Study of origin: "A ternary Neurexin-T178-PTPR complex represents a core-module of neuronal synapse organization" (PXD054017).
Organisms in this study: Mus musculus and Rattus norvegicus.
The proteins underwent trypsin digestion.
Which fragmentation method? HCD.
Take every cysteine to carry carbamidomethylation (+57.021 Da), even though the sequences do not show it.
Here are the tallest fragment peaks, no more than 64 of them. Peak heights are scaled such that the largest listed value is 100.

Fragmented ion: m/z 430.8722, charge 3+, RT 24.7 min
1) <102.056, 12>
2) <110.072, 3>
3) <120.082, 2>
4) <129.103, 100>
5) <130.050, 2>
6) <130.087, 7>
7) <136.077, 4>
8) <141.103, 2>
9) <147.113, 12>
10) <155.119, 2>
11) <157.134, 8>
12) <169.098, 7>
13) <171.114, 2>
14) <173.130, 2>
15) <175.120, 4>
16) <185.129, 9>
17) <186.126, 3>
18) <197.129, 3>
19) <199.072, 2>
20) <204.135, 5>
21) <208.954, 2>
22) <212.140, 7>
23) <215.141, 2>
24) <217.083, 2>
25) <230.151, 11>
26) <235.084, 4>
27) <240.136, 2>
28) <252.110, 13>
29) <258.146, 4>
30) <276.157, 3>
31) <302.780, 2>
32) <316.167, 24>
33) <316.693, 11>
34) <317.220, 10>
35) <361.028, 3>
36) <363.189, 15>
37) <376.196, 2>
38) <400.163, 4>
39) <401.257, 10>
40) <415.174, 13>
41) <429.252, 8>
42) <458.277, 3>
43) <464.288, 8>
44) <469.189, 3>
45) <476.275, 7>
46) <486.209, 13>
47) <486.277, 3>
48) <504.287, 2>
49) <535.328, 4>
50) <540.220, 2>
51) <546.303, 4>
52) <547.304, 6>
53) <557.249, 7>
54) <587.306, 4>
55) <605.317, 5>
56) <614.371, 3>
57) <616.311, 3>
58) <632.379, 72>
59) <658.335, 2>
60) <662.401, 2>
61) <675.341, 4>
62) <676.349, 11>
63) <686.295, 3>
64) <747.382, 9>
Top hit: NHYAAEEISEK
Estimated confidence: near certain, 99%
Theoretical neutral mass: 1289.5888 Da | Explained intensity: 44% | Bonds covered: 9 of 10 | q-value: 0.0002 | Protein match: Spectrin beta chain, non-erythrocytic 2 (Sptbn2, Q9QWN8) | Position in protein: 1977-1987 | Precursor neutral mass: 1289.595 Da | Residues the ladder does not order: N1-H2
Assigned peaks: y1-H2O 129.103, y3 363.189, b4 486.209, b2 252.110, b3 415.174, imm(E) 102.056, y1 147.113, y4 476.275, y1-NH3 130.087, b5 557.249, y5 605.317, imm(Y) 136.077, y2-H2O 258.146, b2-NH3 235.084, y5-H2O 587.306, b6 686.295, y2 276.157, imm(H) 110.072, b4-NH3 469.189, b5-NH3 540.220
Probable co-eluting peptide: TKPAFIGK (2+), giving y2 204.135, b2 230.151, y3 317.220, y4 464.288, y5 535.328, y6 632.379